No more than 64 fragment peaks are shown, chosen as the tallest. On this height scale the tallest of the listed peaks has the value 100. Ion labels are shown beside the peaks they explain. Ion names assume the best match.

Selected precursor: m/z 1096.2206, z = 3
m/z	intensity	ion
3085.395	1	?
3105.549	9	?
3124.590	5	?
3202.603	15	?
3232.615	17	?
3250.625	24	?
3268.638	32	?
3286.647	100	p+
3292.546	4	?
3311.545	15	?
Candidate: K(hex)VADALTNAVAHVDDMPNALSALSDLHAHK
P(correct): 25%
Could also be: none found
Precursor neutral mass: 3285.640 Da

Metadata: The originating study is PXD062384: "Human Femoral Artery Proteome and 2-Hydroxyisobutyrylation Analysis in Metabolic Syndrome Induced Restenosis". Sample from Homo sapiens. Protein cleavage by trypsin. Recorded on timsTOF Pro. Processing: isotope clusters collapsed and converted to charge 1; other peaks left as measured.